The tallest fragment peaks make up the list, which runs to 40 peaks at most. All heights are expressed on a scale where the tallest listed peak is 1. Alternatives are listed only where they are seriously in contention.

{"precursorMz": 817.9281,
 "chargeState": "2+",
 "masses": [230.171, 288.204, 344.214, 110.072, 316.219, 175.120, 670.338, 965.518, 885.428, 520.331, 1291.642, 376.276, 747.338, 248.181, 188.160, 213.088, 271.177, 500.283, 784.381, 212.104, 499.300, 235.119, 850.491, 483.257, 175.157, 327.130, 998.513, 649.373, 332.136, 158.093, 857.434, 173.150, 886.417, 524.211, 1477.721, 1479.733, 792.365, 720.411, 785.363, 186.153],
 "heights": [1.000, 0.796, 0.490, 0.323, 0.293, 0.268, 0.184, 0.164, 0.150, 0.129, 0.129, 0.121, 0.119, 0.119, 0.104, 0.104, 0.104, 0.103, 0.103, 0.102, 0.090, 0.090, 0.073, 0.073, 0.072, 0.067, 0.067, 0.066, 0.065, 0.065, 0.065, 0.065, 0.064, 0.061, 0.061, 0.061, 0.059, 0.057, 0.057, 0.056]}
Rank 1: (tmt)-NPNN(deam)NTIHPN(deam)LR (95%)
Modified residues: a TMT 6/10/11-plex tag on the N-terminus, deamidation on N4 and deamidation on N10; Molecular formula: C66[13C]4H112N21[15N]O23; Precursor mass error: +2.5 ppm; Matched intensity: 76%; Protein match: Aminopeptidase N (Anpep, P97449); Residues: 781-792; Organism: Mus musculus; Order not shown by the fragments: P2-N4, P9-N10
Peak identities:
* 175.120 = y(1)
* 288.204 = y(2)
* 500.283 = y(4)
* 965.518 = y(8)
* 1291.642 = y(11)
* 344.214 = b(1)
* 670.338 = b(4)
* 784.381 = b(5)
* 885.428 = b(6)
* 998.513 = b(7)
* 158.093 = y(1)-NH3
* 271.177 = y(2)-NH3
* 316.219 = a(1)
* 857.434 = a(6)
* 212.104 = internal PN
* 213.088 = internal PN(deam)
* 235.119 = internal HP
* 327.130 = internal PNN(deam)
* 110.072 = Imm-H
* 230.171 = intact tag
* 886.417 = b(6) isotope

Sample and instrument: Sample origin: Mus musculus. Conditions of this sample: strain: C57BL/6J; material: pancreatic islets.